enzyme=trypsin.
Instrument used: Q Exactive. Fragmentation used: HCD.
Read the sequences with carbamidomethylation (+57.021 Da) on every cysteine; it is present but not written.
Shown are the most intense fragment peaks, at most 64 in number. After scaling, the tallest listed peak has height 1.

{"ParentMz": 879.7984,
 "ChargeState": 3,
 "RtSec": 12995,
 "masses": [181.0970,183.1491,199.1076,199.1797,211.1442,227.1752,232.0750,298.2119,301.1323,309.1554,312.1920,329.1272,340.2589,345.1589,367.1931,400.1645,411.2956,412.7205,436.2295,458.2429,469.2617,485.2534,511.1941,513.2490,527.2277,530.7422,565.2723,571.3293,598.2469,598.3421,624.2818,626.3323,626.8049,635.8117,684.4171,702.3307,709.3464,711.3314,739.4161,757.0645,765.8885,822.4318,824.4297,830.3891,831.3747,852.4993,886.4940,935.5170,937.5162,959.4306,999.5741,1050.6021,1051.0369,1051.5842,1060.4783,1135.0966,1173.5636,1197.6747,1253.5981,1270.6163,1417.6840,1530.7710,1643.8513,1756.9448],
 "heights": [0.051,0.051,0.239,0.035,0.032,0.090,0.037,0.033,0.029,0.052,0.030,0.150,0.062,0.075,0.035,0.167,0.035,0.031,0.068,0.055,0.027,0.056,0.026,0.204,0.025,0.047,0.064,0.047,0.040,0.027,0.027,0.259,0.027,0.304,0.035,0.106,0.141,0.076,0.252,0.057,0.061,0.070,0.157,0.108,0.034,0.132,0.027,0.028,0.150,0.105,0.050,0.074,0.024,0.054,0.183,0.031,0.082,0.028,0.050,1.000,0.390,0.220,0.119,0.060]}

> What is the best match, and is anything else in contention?
AVPTPACALLLLFPLTEQHENFR (prob. 99%)

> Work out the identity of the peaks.
y3 436.2295; y4 565.2723; y5 702.3307; y6 830.3891; y7 959.4306; y8 1060.4783; y8^2 530.7422; y9 1173.5636; y10 1270.6163; y10^2 635.8117; y11 1417.6840; y11^2 709.3464; y12 1530.7710; y12^2 765.8885; y13 1643.8513; y13^2 822.4318; y14 1756.9448; y15^2 935.5170; y19^2 1135.0966; y10-NH3 1253.5981; y10-H2O^2 626.8049; internal PT-H2O 181.0970; internal PL-CO 183.1491; internal PT 199.1076; internal LL-CO 199.1797; internal PL 211.1442; internal LL 227.1752; internal AC 232.0750; internal ALL 298.2119; internal PLT 312.1920; internal PAC 329.1272; internal LLL 340.2589; internal CAL 345.1589; internal PACA 400.1645; internal ALLL 411.2956; internal CALL 458.2429; internal PACAL 513.2490; internal PTPAC 527.2277; internal PACALL 626.3323

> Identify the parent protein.
Ubiquitin carboxyl-terminal hydrolase (UCHL1, H0ZEB5), residues 170 to 192; number of other genes with the same peptide: 2.

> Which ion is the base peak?
m/z 1270.6163, ion y10, the last 10 residues (PLTEQHENFR), charge 1+.

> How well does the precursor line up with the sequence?
The theoretical m/z is 879.8001, which gives an error of -1.9 ppm.

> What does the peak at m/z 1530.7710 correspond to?
The peak at m/z 1530.7710 is the ion y12, which here means the last 12 residues (LFPLTEQHENFR), charge 1+.